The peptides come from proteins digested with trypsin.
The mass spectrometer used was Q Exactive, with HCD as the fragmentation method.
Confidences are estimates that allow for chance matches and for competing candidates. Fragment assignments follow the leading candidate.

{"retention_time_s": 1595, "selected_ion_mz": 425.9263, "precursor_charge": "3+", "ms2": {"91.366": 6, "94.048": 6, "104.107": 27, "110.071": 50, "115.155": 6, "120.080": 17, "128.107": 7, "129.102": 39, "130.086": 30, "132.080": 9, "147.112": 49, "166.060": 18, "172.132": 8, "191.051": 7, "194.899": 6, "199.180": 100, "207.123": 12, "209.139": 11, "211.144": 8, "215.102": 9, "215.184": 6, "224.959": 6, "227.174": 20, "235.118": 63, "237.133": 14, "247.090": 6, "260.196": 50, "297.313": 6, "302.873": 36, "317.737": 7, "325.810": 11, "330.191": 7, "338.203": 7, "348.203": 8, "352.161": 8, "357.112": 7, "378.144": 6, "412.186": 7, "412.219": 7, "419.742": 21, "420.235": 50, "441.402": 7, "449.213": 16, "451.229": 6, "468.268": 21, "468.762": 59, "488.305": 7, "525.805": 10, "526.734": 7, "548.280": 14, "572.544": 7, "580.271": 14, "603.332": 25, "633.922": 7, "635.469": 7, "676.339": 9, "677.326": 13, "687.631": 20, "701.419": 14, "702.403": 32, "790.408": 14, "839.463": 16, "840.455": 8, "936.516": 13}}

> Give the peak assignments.
110.071 (imm. H) | 129.102 (y1-H2O) | 130.086 (y1-NH3) | 147.112 (y1) | 199.180 (a2) | 207.123 (int PH-CO) | 209.139 (int HV-CO) | 211.144 (int LP) | 215.102 (int VD) | 227.174 (b2) | 235.118 (int PH) | 237.133 (int HV) | 260.196 (y2) | 348.203 (int LPH) | 352.161 (int HVD) | 420.235 (y7++) | 449.213 (int PHVD) | 451.229 (int HVDV) | 468.762 (y8++) | 488.305 (y4) | 548.280 (int PHVDV) | 603.332 (y5) | 677.326 (int PHVDVQ(deam)) | 702.403 (y6) | 839.463 (y7) | 936.516 (y8)

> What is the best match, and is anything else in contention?
- LILPHVDVQ(deam)LK (firm, 98%)

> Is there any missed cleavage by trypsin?
Zero missed sites.

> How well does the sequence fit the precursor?
Against the calculated m/z of 425.9272, the error is -2.2 ppm.

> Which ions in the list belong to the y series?
y1, y2, y4, y5, y6, y7 and y8.

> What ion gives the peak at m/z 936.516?
m/z 936.516 corresponds to y8, i.e. the last 8 residues (PHVDVQLK), charge 1+.